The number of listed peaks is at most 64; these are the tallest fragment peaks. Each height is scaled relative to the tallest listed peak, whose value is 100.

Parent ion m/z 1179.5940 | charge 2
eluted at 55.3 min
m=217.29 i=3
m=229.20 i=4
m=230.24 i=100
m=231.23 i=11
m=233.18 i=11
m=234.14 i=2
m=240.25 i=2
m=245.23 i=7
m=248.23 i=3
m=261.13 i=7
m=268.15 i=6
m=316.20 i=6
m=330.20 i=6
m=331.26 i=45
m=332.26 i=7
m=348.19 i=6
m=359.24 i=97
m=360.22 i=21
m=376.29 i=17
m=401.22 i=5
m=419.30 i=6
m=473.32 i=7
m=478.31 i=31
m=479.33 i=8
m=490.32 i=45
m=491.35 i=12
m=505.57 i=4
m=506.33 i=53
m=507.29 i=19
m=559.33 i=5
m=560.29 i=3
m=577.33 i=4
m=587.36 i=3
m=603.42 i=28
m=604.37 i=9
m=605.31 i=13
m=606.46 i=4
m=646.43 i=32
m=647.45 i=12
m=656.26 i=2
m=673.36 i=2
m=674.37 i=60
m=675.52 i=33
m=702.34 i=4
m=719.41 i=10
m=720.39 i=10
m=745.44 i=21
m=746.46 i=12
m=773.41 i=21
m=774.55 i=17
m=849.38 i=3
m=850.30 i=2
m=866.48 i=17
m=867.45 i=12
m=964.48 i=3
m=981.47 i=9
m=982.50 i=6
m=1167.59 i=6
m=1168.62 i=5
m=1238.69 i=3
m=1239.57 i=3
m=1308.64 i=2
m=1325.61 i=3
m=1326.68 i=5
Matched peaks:
- 331.26: a(1)
- 359.24: b(1)
- 360.22: b(1) 13C
- 376.29: y(1)
- 473.32: y(2)-NH3
- 478.31: a(2)
- 490.32: y(2)
- 491.35: y(2) 13C
- 506.33: b(2)
- 507.29: b(2) 13C
- 587.36: y(3)-H2O
- 603.42: b(3)
- 604.37: b(3) 13C
- 605.31: y(3)
- 606.46: y(3) 13C
- 646.43: a(4)
- 656.26: b(4)-H2O
- 674.37: b(4)
- 675.52: b(4) 13C
- 702.34: y(4)-NH3
- 719.41: y(4)
- 745.44: a(5)
- 773.41: b(5)
- 849.38: y(5)-NH3
- 850.30: y(5)-NH3 13C
- 866.48: y(5)
- 867.45: y(5) 13C
- 964.48: y(6)-NH3
- 981.47: y(6)
- 982.50: y(6) 13C
- 1167.59: y(7)
- 1168.62: y(7) 13C
- 1238.69: y(8)
- 1308.64: y(9)-NH3
- 1325.61: y(9)
Top candidate: [+229.1629]-EFPAVPYSAWDFNDNK[+229.1629], probability 99%
PTMs: a TMT 6/10/11-plex tag on the N-terminus and a TMT 6/10/11-plex tag on K16
Chemical formula: C105[13C]8H158N22[15N]2O31
Monoisotopic mass: 2357.1734 Da
Precursor error: +0.0 ppm
Bonds covered: 14 of 15
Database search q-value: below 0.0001

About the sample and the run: The sample analysed here came from Mus musculus. The protease here was trypsin. The peptides were measured on Orbitrap Eclipse. Fragment m/z values are accurate only to about 0.5.